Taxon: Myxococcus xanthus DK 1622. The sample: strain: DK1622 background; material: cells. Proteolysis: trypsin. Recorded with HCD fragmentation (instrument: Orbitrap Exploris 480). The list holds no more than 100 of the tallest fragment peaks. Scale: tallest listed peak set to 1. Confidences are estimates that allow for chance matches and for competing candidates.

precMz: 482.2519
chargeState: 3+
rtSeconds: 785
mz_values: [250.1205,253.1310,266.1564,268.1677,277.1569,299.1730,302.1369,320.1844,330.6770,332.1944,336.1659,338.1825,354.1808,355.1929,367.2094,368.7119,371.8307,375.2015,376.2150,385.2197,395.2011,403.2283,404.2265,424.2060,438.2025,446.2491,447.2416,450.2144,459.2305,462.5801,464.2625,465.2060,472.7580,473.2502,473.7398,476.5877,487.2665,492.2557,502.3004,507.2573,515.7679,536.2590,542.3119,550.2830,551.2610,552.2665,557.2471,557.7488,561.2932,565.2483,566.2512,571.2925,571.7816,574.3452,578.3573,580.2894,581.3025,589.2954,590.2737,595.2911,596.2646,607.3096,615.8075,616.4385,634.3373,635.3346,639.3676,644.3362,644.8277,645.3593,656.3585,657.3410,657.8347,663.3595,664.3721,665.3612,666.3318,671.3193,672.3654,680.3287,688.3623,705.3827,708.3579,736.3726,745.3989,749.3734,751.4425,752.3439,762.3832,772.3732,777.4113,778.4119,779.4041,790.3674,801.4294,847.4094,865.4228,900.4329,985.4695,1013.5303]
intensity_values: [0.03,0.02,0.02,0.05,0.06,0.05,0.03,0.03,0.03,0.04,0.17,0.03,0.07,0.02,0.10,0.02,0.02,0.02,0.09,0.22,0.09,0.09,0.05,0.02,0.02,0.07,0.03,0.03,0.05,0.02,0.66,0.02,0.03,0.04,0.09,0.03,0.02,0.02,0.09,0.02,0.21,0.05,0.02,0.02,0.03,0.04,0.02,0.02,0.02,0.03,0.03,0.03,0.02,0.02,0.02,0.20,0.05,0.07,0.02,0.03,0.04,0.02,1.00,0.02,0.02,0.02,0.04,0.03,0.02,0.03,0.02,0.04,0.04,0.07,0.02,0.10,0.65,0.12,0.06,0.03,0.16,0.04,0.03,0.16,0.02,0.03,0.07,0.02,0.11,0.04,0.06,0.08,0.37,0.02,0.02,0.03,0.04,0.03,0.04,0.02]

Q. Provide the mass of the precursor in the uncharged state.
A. 1443.734 Da, found by subtracting 1.00728 from the m/z and multiplying the difference by 3.

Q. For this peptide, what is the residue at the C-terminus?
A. The residue is arginine (R).

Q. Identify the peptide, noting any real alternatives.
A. LTAELQEEREAR 99%

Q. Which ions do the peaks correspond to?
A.
ion	m/z
y3 +EAR	375.2015
y4^2 +R	266.1564
y5^2 +E	330.6770
y6^2 +E	395.2011
y7^2 +Q	459.2305
y8^2 +L	515.7679
y9^2 +E	580.2894
y10^2 +A	615.8075
y11^2 +T	666.3318
b6	656.3585
y6-17	772.3732
y7-17	900.4329
y7-18^2	450.2144
y8-17^2	507.2573
y9-18^2	571.2925
y9-17^2	571.7816
b3-18	268.1677
int. TAE	302.1369